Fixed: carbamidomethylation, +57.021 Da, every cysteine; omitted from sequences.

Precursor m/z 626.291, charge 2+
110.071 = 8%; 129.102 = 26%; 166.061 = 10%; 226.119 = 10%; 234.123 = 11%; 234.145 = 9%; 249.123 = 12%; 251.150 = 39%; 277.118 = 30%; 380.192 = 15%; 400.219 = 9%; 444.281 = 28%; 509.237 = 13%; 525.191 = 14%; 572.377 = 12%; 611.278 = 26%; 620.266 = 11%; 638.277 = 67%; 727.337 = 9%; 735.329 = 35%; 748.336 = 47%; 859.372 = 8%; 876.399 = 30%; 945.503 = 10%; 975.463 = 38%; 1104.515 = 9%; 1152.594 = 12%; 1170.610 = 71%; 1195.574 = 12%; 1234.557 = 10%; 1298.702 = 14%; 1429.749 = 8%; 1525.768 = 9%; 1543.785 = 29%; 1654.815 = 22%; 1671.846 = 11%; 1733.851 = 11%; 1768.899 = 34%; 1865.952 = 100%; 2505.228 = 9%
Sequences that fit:
#1 FEVQHSEGYR: very high
Mods: none | Elemental formula: C55H78N16O18 | Theoretical neutral mass: 1250.5680 Da | Backbone bonds with an ion: 5 of 9 | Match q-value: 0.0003 | Measured neutral mass: 1250.567 Da | Order taken from the database: S6-R10
Ions assigned: y6 = 748.34, y8 = 975.46, b2 = 277.12, y7 = 876.40, y5 = 611.28, a2 = 249.12, y9 = 1104.52, immonium H = 110.07, y7-NH3 = 859.37

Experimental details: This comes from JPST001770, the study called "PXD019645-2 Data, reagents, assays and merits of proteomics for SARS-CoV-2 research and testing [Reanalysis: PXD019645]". Protease for the digest: trypsin. The instrument was Orbitrap Fusion Lumos.